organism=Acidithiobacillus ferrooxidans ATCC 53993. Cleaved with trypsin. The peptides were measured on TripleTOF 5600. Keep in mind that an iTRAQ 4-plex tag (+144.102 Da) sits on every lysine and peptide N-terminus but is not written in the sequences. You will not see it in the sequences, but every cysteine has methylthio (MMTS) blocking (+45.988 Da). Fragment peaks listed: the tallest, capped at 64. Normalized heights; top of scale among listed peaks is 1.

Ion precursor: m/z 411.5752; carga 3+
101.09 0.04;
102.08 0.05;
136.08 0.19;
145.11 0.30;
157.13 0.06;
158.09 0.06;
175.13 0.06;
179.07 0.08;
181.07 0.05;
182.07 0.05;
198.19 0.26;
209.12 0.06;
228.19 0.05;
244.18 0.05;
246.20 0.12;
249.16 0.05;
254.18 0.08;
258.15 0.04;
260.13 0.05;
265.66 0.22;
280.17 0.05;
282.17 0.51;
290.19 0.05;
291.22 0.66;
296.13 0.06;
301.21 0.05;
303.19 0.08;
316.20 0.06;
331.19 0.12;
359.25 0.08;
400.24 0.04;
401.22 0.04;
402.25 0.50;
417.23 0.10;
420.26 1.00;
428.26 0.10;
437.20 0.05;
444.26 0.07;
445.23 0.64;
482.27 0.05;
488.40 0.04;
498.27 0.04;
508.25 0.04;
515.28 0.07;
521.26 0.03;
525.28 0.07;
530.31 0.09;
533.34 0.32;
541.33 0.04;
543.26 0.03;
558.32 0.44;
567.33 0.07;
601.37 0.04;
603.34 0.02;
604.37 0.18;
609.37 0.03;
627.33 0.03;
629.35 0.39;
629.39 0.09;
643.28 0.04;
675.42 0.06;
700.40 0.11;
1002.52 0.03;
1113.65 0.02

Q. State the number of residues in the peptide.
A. 8 residues long.

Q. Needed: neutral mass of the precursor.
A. Taking the proton mass 1.00728 off the m/z and then multiplying by 3 gives 1231.704 Da.

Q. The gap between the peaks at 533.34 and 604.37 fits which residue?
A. Difference 71.03, in line with alanine (A) (residue mass 71.04).

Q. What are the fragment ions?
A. y1 (291.22); y2 (420.26); y3 (533.34); y4 (604.37); y5 (675.42); b2 (445.23); b3 (558.32); b4 (629.35); y2-H2O (402.25); a1 (254.18); a2 (417.23); Y immonium (136.08)

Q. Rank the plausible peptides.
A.
  HYIAAIEK, probability 0.99

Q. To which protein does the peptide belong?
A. Uncharacterized protein (DN052_08180, A0A2W1K453), residues 76 to 83.